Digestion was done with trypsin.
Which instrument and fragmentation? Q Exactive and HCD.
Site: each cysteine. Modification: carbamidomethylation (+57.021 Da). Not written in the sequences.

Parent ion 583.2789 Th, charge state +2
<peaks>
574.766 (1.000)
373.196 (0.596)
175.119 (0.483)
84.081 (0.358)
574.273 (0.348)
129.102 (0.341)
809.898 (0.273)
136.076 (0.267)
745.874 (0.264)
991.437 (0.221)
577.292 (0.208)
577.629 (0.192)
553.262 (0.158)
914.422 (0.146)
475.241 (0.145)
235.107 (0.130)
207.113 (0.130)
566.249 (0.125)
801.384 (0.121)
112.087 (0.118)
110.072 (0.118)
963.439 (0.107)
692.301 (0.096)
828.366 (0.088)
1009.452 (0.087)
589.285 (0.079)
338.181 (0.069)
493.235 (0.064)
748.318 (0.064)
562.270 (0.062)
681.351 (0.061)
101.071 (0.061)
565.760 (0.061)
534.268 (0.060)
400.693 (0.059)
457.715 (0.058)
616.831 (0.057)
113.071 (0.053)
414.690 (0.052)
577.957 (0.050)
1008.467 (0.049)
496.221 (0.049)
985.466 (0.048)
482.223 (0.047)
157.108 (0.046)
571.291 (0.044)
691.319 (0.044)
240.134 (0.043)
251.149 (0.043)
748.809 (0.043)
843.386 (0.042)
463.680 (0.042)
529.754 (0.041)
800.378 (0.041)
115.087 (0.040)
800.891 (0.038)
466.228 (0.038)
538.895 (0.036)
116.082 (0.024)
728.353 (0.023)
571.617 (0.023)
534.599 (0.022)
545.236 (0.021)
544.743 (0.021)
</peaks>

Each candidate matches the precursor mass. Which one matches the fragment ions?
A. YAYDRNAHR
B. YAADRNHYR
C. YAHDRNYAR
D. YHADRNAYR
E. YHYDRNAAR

Choose B, YAADRNHYR. Counting the matched b and y ions gives 5 for A, 12 for B, 5 for C, 6 for D and 3 for E.

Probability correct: 99%
Assigned peaks: 110.072 [imm(H)], 112.087 [imm(R-NH3)], 136.076 [imm(Y)], 157.108 [y1-H2O], 175.119 [y1], 207.113 [a2], 235.107 [b2], 338.181 [y2], 373.196 [y5²⁺], 414.690 [b7²⁺], 457.715 [y7-NH3²⁺], 466.228 [y7²⁺], 475.241 [y3], 493.235 [y8-NH3²⁺], 496.221 [b8²⁺], 574.273 [precursor-H2O²⁺], 574.766 [precursor-NH3²⁺], 589.285 [y4], 691.319 [b6], 728.353 [y5-NH3], 800.378 [a7], 828.366 [b7], 843.386 [y6-NH3], 914.422 [y7-NH3], 963.439 [a8], 985.466 [y8-NH3], 991.437 [b8]